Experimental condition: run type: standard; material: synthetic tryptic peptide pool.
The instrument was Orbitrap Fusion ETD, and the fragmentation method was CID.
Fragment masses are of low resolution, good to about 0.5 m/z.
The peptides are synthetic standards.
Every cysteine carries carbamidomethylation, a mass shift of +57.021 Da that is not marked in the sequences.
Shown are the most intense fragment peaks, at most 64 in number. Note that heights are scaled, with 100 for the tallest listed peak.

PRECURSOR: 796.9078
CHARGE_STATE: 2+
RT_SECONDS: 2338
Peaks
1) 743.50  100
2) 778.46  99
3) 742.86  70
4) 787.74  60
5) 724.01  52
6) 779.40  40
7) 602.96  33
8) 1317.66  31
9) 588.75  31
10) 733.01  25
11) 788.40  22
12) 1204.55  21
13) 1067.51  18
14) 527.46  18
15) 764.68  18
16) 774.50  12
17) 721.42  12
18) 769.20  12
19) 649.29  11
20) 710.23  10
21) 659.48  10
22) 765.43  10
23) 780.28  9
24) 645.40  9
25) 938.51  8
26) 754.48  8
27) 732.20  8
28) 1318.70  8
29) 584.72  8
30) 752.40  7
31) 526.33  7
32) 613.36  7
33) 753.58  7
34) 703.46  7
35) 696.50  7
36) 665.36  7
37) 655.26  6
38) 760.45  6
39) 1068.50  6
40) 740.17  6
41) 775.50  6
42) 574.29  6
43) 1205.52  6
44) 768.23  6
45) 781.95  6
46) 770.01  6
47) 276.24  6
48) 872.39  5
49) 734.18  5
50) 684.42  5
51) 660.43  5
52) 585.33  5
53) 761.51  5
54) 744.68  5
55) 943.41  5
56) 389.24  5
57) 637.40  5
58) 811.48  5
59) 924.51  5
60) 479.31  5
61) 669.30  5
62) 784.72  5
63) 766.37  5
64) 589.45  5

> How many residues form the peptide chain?
Length: 13 residues.

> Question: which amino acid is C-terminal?
K, lysine.

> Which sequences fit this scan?
(pyro)-QAIEDELREHIEK (confidence 99%)

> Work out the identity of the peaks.
276.24 is y2 | 389.24 is y3 | 526.33 is y4 | 655.26 is y5 | 811.48 is y6 | 924.51 is y7 | 527.46 is y8++ | 649.29 is y10++ | 669.30 is b6 | 938.51 is b8 | 1067.51 is b9 | 1204.55 is b10 | 602.96 is b10++ | 1317.66 is b11 | 659.48 is b11++ | 724.01 is b12++ | 637.40 is y5-H2O | 765.43 is b7-NH3 | 787.74 is prec-H2O++ | 766.37 is b7-NH3 iso1 | 1068.50 is b9 iso1 | 1205.52 is b10 iso1 | 1318.70 is b11 iso1

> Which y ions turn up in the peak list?
y2, y3, y4, y5, y6, y7, y8 and y10.